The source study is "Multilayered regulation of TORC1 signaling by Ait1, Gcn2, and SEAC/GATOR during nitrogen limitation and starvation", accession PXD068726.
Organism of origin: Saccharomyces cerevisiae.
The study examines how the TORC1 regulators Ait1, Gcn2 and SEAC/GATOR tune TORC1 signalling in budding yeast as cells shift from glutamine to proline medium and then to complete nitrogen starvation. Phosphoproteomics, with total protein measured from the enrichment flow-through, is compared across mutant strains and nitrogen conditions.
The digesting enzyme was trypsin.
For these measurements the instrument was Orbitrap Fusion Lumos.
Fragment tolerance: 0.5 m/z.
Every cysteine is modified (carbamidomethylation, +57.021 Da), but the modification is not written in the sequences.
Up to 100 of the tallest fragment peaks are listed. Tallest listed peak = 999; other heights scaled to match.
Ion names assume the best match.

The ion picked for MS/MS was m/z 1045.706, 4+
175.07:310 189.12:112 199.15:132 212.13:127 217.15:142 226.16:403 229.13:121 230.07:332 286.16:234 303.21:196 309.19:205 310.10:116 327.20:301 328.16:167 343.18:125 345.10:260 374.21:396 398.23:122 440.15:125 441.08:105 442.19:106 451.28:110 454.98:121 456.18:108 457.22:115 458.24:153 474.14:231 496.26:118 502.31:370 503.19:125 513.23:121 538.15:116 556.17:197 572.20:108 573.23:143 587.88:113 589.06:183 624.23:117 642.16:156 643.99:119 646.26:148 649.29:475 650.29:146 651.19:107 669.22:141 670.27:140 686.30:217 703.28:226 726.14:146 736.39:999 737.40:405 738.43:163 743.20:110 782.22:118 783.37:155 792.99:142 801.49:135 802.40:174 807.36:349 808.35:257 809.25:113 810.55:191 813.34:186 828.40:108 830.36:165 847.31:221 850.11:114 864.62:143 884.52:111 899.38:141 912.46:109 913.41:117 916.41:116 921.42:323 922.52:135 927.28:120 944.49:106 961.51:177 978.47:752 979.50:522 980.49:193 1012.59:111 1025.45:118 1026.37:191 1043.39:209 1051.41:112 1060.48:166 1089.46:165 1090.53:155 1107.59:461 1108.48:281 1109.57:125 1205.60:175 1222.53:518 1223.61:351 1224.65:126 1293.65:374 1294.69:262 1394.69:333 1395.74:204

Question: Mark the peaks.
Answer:
175.07 y1
189.12 a2
217.15 b2
286.16 y2-17 or b3-18
303.21 y2
374.21 y3
502.31 y4
503.19 y4 isotope
646.26 b6
649.29 y5
650.29 y5 isotope
736.39 y6
737.40 y6 isotope
807.36 y7
810.55 y15(2+)
847.31 b8
921.42 y8
922.52 y8 isotope
978.47 y9
979.50 y9 isotope
1043.39 b10-17
1060.48 b10
1089.46 y10-18
1107.59 y10
1108.48 y10 isotope
1222.53 y11
1223.61 y11 isotope
1293.65 y12
1294.69 y12 isotope
1394.69 y13
1395.74 y13 isotope

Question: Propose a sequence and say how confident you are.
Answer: DTSNNNNSNVNDEDNDLLTQDNNPQTADEGNASFQAQR
Match confidence: 99%
Lower-ranked matches: none in contention

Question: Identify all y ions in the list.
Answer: y1, y2, y3, y4, y5, y6, y7, y8, y9, y10, y11, y12, y13 and y15.

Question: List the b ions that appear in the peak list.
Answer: b2, b6, b8 and b10.

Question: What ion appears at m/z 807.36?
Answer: The ion y7 accounts for m/z 807.36: the last 7 residues (ASFQAQR), charge 1+.

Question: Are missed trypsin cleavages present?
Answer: None present.